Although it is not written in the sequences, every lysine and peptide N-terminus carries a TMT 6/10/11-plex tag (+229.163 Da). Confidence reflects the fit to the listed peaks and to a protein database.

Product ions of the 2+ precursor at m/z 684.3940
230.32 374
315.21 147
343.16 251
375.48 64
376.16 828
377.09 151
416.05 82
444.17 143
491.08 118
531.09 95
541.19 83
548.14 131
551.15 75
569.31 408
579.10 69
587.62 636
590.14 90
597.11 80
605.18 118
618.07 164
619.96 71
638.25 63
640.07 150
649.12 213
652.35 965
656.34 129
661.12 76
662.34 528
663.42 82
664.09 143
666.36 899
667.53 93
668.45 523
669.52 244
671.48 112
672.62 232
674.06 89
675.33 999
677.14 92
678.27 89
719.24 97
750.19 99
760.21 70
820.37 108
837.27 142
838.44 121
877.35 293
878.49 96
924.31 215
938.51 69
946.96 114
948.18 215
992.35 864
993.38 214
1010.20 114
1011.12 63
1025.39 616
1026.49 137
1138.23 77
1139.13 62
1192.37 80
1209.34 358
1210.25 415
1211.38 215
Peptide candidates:
- ITSSTTGDK - 99%
Modifications: only the fixed ones
Elemental formula: C52[13C]8H104N12[15N]2O21
Calculated monoisotopic mass: 1366.7710 Da
Precursor error: +1.8 ppm
Explained intensity: 41%
Bond coverage: 8 of 8
Source protein: S phase cyclin A-associated protein in the endoplasmic reticulum (SCAPER, Q9BY12)
Peak identities:
ion	m/z
a(1)	315.21
b(1)	343.16
y(5)^2+	375.48
y(1)	376.16
y(1) isotope	377.09
b(2)	444.17
y(2)	491.08
b(3) or y(3)-NH3	531.09
y(3)	548.14
y(4)	649.12
precursor-H2O^2+	675.33
b(5)	719.24
y(5)	750.19
b(6)	820.37
y(6)	837.27
b(7)	877.35
b(7) isotope	878.49
y(7)	924.31
b(8)	992.35
b(8) isotope	993.38
y(8)	1025.39
y(8) isotope	1026.49

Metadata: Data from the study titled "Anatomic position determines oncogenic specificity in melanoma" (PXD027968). This sample is of Homo sapiens origin. Sample details: strain: WM3918; material: melanoma cells; genotype: CRKL overexpression; extract: anti-V5 immunoprecipitation; multiplexed groups: V5-tagged CRKL bait (6 replicates) and untagged CRKL control (5 replicates). For digestion, trypsin was used. Mass spectrometer Orbitrap Fusion Lumos, fragmentation CID. The fragment scans are low resolution (about ±0.5 m/z).